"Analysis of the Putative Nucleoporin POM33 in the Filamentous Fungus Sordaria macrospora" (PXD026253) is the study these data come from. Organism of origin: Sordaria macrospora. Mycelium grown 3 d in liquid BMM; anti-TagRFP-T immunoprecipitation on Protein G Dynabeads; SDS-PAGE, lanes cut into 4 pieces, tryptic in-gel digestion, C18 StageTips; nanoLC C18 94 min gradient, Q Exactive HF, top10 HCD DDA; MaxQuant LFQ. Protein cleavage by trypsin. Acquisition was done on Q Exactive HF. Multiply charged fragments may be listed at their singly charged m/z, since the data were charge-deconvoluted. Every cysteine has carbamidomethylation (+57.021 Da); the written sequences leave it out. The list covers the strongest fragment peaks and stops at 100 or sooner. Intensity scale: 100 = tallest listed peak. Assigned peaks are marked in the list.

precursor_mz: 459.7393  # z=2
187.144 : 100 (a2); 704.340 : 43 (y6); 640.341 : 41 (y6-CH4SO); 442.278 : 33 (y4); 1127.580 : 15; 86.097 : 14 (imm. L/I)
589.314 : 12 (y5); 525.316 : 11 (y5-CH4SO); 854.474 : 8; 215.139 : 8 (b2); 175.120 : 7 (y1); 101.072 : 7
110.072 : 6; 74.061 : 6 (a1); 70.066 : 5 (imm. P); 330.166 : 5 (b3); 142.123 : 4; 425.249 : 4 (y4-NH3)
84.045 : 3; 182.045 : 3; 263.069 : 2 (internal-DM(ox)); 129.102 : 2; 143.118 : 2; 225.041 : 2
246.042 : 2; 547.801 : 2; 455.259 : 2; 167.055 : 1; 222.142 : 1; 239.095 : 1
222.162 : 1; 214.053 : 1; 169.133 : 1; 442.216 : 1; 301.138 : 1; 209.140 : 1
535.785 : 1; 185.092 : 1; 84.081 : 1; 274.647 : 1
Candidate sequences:
1) TIDM(ox)PGLR - 0.99
Mods: oxidation on M4; Formula: C38H67N11O13S; Theoretical neutral mass: 917.4641 Da; Matched intensity: 80%; Bonds covered: 4 of 7; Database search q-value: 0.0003; Stretches of unproven order: T1-I2, P5-L7